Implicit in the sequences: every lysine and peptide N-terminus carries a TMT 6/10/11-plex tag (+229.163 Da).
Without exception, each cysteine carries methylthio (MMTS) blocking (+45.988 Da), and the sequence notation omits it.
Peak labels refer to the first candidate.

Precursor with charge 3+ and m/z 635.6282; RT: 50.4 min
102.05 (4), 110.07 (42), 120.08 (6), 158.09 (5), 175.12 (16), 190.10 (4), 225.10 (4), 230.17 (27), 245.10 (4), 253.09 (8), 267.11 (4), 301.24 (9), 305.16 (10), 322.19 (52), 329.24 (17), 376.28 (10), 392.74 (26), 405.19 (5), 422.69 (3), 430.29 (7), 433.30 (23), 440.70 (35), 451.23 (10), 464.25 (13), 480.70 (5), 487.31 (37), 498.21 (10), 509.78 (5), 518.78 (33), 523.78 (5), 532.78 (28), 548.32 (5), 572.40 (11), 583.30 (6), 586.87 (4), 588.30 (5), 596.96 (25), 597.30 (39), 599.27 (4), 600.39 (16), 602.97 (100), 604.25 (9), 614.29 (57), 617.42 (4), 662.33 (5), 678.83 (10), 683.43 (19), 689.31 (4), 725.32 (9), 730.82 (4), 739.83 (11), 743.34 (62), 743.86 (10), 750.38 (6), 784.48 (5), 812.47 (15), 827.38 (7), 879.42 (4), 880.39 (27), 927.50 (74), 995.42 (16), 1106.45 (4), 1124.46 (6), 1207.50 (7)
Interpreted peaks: 602.97 precursor-H3PO4+++ | 927.50 b7-H3PO4 | 743.34 y5 | 614.29 y4 | 322.19 y2 | 110.07 imm(H) | 597.30 b9-H3PO4++ | 487.31 b3 | 440.70 y6++ | 532.78 b8-H3PO4++ | 230.17 whole tag | 880.39 y6 | 683.43 b5-H3PO4 | 329.24 b1 | 995.42 y7 | 175.12 y1 | 600.39 b4 | 812.47 b6-H3PO4 | 739.83 y12-H3PO4++ | 572.40 a4 | 498.21 y7++ | 305.16 y2-NH3 | 678.83 b10-H3PO4++ | 451.23 y3 | 725.32 y5-H2O | 604.25 y9-H3PO4++ | 301.24 a1 | 253.09 int. DH | 430.29 b2 | 1207.50 y9-H3PO4 | 120.08 imm(F) | 1124.46 y8 | 158.09 y1-NH3 | 225.10 int. DH-CO | 102.05 imm(E) | 267.11 int. HE | 689.31 y11-H3PO4++ | 1106.45 y8-H2O
Peptide: VTGLT[Phospho]EDHEYEFR
Estimated confidence: confident
Explained intensity: 78%
Bonds covered: 12 of 12
From protein: Titin (Ttn, A2ASS6)
Protein's organism: Mus musculus
Measured neutral mass: 1903.863 Da
Stretches of unproven order: none

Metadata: Material from Mus musculus was analysed. Tissue proteins extracted, trypsin digested, TMT 10-plex labeled and pooled; acetyl-lysine immunoaffinity enrichment, then TiO2 phosphopeptide enrichment of flow-through; 2D nanoLC-MS/MS on Dionex UltiMate 3000 with Orbitrap Fusion Lumos, MS2 quantification. The sample: strain: C57BL/6J; material: quadriceps muscle; extract: TiO2 phosphopeptide enrichment (acetyl-lysine flow-through); sex: male; mixed groups: young, aged, aged + Corylin, pooled reference. Proteins were cut into peptides with trypsin. The mass spectrometer was Orbitrap Fusion Lumos.